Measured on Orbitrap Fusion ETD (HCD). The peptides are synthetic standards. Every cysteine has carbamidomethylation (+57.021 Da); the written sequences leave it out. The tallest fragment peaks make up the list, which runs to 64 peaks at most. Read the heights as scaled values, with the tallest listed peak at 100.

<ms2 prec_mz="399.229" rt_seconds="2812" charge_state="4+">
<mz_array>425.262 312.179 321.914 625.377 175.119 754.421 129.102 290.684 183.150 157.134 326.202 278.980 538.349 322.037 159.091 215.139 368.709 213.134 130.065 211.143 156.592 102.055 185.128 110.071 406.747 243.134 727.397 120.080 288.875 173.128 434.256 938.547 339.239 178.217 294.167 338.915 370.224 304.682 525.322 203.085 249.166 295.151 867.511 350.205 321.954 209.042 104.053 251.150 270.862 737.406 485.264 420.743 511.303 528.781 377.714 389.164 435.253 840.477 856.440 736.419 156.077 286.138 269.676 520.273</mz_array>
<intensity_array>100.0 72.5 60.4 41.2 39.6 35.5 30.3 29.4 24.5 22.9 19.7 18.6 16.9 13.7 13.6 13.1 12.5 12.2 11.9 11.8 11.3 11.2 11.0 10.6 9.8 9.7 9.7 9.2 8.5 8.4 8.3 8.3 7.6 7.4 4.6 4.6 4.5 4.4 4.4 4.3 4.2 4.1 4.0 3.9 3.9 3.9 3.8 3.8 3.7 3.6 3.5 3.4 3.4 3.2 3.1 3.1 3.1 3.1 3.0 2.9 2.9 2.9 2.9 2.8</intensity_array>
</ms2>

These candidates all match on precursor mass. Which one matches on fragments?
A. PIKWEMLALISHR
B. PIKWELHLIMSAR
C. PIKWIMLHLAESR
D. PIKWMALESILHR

Answer D: PIKWMALESILHR.

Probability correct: 0.99
Peak assignments: Imm-E 102.055, Imm-M 104.053, Imm-H 110.071, y2++ 156.592, int(AL-CO) 157.134, Imm-W 159.091, y1+ 175.119, a2+ 183.150, int(AL) 185.128, int(MA) 203.085, b2+ 211.143, y3++ 213.134, int(LE-CO) 215.139, int(LE) 243.134, int(LH) 251.150, y4++ 269.676, y2-H2O+ 294.167, y2-NH3+ 295.151, y5-NH3++ 304.682, y2+ 312.179, b3+ 339.239, y6-H2O++ 368.709, y6++ 377.714, int(WMA) 389.164, b7++ 420.743, y3+ 425.262, y7++ 434.256, b8++ 485.264, b9-NH3++ 520.273, b4+ 525.322, b9++ 528.781, y4+ 538.349, y5+ 625.377, b6+ 727.397, y6+ 754.421, b7+ 840.477, y7+ 867.511, y8+ 938.547